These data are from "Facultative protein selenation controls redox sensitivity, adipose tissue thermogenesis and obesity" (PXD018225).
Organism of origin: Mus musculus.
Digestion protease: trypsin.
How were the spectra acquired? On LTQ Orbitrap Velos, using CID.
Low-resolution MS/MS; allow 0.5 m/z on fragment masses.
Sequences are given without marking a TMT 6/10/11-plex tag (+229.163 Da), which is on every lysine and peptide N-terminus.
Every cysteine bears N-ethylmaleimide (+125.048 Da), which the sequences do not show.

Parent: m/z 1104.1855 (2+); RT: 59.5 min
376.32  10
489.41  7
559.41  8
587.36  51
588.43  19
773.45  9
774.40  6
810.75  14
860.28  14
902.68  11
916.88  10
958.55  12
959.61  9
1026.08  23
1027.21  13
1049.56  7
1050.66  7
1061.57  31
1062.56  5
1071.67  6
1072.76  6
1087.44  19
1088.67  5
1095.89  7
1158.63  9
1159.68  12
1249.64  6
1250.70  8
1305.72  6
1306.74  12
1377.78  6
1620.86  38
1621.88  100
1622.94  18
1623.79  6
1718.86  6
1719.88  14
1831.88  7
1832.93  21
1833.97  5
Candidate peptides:
1. KPFAFSLGQGQVIK, probability 99%
PTMs: only the fixed ones; Precursor mass error: +5.3 ppm; Backbone bonds with an ion: 10 of 13; Source protein: Peptidyl-prolyl cis-trans isomerase FKBP5 (Fkbp5, Q64378); Protein positions: 75-88; Organism: Mus musculus
Peaks accounted for:
y1 376.32
y2 489.41
y3 588.43
y5 773.45
y7 958.55
y8 1071.67
y9 1158.63
y10 1305.72
y13 1620.86
b1 587.36
b4 902.68
b5 1049.56
b7 1249.64
b8 1306.74
b12 1718.86
b12²⁺ 860.28
a1 559.41
y13²⁺ or b11²⁺ 810.75
precursor-NH3²⁺ 1095.89
y7 13C 959.61